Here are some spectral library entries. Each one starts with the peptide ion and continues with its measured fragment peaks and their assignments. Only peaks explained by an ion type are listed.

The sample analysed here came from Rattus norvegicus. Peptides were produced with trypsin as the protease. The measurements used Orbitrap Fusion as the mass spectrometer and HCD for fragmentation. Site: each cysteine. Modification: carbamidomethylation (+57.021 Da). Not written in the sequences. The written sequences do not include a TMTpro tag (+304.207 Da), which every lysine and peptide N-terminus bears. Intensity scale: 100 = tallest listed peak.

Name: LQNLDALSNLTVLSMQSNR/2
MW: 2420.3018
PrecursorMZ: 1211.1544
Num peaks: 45
158.092 4 y1-NH3
175.119 21 y1
201.123 4 int(LS)
272.135 7 y2-NH3
289.162 8 y2
305.214 46 cleaved tag
347.138 5 int(SMQ)
359.167 6 y3-NH3
376.194 12 y3
390.303 52 a1
418.298 100 b1
487.226 6 y4-NH3
504.252 9 y4
518.362 8 a2
546.357 42 b2
632.404 9 a3
635.292 10 y5
660.399 42 b3
722.324 26 y6
745.489 11 a4
773.483 18 b4
835.408 20 y7
871.484 5 b5-NH3
888.510 47 b5
934.476 13 y8
959.547 26 b6
1035.524 14 y9
1072.631 13 b7
1148.608 8 y10
1159.662 4 b8
1160.666 4 b8 M+1
1202.652 6 precursor-NH3²⁺
1203.146 17 precursor-NH3²⁺ M+1
1262.652 7 y11
1263.654 8 y11 M+1
1273.706 4 b9
1274.707 4 b9 M+1
1349.684 14 y12
1350.685 19 y12 M+1
1386.792 4 b10
1387.791 4 b10 M+1
1462.765 7 y13
1533.803 25 y14
1534.807 41 y14 M+1
1648.831 5 y15
Match probability: 0.99

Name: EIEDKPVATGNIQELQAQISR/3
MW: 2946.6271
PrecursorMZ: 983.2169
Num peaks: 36
175.119 36 y1
262.151 23 y2
305.214 70 cleaved tag
375.235 14 y3
406.262 19 a1
434.257 100 b1
503.293 20 y4
519.345 8 a2
547.341 29 b2
574.331 30 y5
612.359 98 b5²⁺
629.431 9 int(KPV)
660.886 15 b6²⁺
676.384 28 b3
702.389 29 y6
710.420 48 b7²⁺
745.939 27 b8²⁺
791.410 99 b4
796.457 17 b9²⁺
815.473 38 y7
881.994 41 b11²⁺
938.536 15 b12²⁺
944.513 22 y8
977.212 11 precursor-H2O³⁺
1002.565 14 b13²⁺
1072.574 41 y9
1079.118 54 y17²⁺
1136.631 9 y18²⁺
1185.654 15 y10
1257.692 10 y20²⁺
1299.702 12 y11
1356.723 40 y12
1457.771 44 y13
1528.807 38 y14
1627.867 8 y15
1724.927 48 y16
Match probability: 0.99

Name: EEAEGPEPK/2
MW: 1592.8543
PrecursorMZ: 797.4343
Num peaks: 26
227.103 2 int(PE)
284.124 2 int(EGP)
305.214 16 cleaved tag
406.262 6 a1
434.257 28 b1
451.320 9 y1
535.305 6 a2
548.373 100 y2
563.299 23 b2
606.342 6 a3
634.337 21 b3
659.404 4 y3-H2O
735.384 8 a4
763.379 33 b4
774.468 14 y4
788.430 5 precursor-H2O²⁺
820.401 20 b5
831.490 28 y5
917.453 3 b6
942.522 3 y6-H2O
960.532 6 y6
1018.500 9 a7
1028.486 3 b7-H2O
1031.569 5 y7
1046.496 27 b7
1160.613 3 y8
Match probability: 0.99

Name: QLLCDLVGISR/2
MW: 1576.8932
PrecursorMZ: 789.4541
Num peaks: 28
158.092 7 y1-NH3
175.119 29 y1
245.124 15 y2-NH3
262.151 10 y2
270.181 4 int(LVG)
276.065 9 int(CD)
305.214 27 cleaved tag
389.149 11 int(LCD)
405.278 10 a1
415.230 4 y4-NH3
432.256 12 y4
433.273 33 b1
502.233 5 int(LLCD)
518.362 9 a2
531.325 8 y5
546.357 21 b2
627.382 3 y6-NH3
644.408 100 y6
659.441 18 b3
759.434 7 y7
780.943 4 precursor-NH3²⁺
819.470 4 b4
919.465 11 y8
934.498 36 b5
1032.550 10 y9
1047.582 9 b6
1145.632 16 y10
1203.669 5 b8
Match probability: 0.99